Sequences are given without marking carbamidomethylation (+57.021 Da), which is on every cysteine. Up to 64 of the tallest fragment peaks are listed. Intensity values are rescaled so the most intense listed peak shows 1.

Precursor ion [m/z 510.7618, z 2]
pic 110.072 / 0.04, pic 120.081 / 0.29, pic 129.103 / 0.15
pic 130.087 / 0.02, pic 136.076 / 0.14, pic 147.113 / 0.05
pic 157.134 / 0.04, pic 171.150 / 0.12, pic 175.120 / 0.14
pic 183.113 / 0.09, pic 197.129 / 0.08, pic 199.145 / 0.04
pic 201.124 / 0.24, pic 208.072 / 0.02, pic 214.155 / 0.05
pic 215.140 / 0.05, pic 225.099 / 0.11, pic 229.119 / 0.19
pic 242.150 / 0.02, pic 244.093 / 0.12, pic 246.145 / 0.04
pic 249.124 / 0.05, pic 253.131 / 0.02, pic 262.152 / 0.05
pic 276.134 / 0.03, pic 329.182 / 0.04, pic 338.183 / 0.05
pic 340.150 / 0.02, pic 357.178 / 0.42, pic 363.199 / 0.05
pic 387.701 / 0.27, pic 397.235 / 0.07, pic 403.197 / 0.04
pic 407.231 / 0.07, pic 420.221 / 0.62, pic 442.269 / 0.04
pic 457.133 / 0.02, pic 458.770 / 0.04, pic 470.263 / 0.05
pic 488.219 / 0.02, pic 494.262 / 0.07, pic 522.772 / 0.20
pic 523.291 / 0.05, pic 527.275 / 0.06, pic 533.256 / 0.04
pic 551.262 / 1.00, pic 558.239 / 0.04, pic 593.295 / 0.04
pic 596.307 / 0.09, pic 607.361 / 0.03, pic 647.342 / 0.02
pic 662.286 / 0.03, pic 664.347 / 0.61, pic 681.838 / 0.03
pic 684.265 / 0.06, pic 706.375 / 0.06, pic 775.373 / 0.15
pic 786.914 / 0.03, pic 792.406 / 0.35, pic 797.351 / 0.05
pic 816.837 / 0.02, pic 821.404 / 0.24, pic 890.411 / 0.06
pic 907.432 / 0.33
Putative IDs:
* LDQLMGTSR	almost certain, 99%
Chemical formula: C41H73N13O15S
Monoisotopic mass: 1019.5070 Da
Precursor error: +2.0 ppm
Share of listed intensity explained: 65%
Bond coverage: 8 of 8
Source protein: Putative RNA-binding protein Luc7-like 2 (LUC7L2, Q9Y383)
Position in protein: 11-19
Organism: Homo sapiens
Neutral mass: 1019.509 Da
Fragment ions:
y1	175.120
a2	201.124
internal-QL-CO	214.155
b2	229.119
internal-QL	242.150
internal-DQ	244.093
y2	262.152
y5++	276.134
a3	329.182
b3-NH3	340.150
b3	357.178
y3	363.199
y7-H2O++	387.701
y4-NH3	403.197
y4	420.221
a4	442.269
b4	470.263
internal-DQLM	488.219
y5-H2O	533.256
y5	551.262
y6	664.347
y7-NH3	775.373
y7	792.406
y8-NH3	890.411
y8	907.432

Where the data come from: Source organism: Homo sapiens. Fragment ions were generated by HCD.